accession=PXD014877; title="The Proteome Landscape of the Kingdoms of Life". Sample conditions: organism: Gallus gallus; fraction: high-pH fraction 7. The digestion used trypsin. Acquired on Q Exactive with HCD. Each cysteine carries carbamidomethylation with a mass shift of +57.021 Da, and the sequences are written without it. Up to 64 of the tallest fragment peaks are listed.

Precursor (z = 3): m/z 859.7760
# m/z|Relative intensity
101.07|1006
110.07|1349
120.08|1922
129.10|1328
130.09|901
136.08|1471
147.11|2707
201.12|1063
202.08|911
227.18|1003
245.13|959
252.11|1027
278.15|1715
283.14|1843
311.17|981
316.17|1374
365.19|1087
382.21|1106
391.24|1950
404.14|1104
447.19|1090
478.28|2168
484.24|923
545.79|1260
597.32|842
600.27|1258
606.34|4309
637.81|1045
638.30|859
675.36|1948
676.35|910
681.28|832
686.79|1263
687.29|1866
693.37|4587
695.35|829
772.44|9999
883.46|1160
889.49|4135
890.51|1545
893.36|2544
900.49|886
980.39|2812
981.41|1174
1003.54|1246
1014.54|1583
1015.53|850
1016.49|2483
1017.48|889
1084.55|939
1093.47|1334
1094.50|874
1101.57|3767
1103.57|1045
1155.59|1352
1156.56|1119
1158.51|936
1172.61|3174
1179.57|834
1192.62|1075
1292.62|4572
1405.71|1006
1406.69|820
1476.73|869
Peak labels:
101.07	immonium Q
110.07	immonium H
129.10	y(1)-H2O
130.09	y(1)-NH3
147.11	y(1)
202.08	internal-NS
227.18	internal-LL
252.11	b(2)
278.15	y(2)
311.17	internal-PVN
365.19	b(3)
382.21	internal-PANV
391.24	y(3)
404.14	internal-NSSD
478.28	b(4)
545.79	b(10)++
600.27	internal-PVNSSD
606.34	b(5)
637.81	b(12)-H2O++
638.30	b(12)-NH3++
675.36	b(6)-H2O
676.35	b(6)-NH3
693.37	b(6)
772.44	y(7)
889.49	b(8)
1003.54	b(9)
1014.54	y(9)
1084.55	y(10)-NH3
1101.57	y(10)
1155.59	y(11)-NH3
1172.61	y(11)
1292.62	b(12)
1405.71	b(13)
Best candidate: HNLLQSPVNSSDIASNQPANVLMK
Conf.: confident, 99%
PTMs: none
Formula: C109H181N33O37S
Calculated mass: 2576.3017 Da
Error: +1.7 ppm
Share of listed intensity explained: 63%
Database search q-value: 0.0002
Source protein: Protein transport protein sec16 (SEC16A, A0A8V1A7G0)
Position in protein: 942-965
Observed mass: 2576.306 Da
Residues whose order the peaks leave open: H1-N2, P7-V8, S11-D12, N16-Q17, P18-V21